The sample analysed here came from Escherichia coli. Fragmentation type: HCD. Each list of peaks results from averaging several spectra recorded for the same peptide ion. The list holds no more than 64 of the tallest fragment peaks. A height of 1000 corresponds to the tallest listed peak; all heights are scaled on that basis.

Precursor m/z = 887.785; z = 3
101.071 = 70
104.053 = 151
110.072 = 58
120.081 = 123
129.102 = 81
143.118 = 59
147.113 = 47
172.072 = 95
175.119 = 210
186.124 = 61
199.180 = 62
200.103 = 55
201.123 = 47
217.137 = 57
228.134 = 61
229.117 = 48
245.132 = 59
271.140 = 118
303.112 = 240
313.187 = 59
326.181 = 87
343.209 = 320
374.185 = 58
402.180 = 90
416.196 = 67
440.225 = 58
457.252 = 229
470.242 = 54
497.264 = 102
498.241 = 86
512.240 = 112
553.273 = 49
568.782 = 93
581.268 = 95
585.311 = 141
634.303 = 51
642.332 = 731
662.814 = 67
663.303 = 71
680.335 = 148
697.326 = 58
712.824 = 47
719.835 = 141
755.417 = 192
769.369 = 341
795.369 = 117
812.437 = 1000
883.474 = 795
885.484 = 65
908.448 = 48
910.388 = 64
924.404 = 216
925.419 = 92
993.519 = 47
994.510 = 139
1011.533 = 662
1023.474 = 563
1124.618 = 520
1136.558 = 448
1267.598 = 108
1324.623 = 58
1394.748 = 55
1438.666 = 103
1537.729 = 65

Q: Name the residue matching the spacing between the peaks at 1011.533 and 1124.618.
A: It works out to 113.085, which fits leucine or isoleucine (L/I) (residue mass 113.084).

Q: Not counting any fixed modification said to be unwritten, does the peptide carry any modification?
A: No modification to report.

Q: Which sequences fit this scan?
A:
- IDSQHVDEVIMGNVLQAGLGQNPAR (prob. 0.99)

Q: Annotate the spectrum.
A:
101.07 imm Q
104.05 imm M
110.07 imm H
172.07 GN internal
175.12 y1
200.10 QA internal
201.12 a2
217.14 IM-CO internal
228.13 GLG internal
229.12 b2
245.13 IM internal
271.14 GNV internal
303.11 MGN internal
313.19 LQA internal
326.18 y3-NH3
343.21 y3
402.18 MGNV internal
416.20 IMGN internal
440.23 y4-NH3
457.25 y4
512.24 b9^2
553.27 a5
568.78 b10^2
581.27 b5
585.31 y5
634.30 b11^2
642.33 y6
662.81 b12^2
663.30 b6-NH3
680.34 b6
719.84 b13^2
755.42 y7
769.37 b14^2
795.37 b7
812.44 y8
883.47 y9
924.40 b8
925.42 b8 isotope
994.51 y10-NH3
1011.53 y10
1023.47 b9
1124.62 y11
1136.56 b10
1267.60 b11
1324.62 b12
1394.75 y14
1438.67 b13
1537.73 b14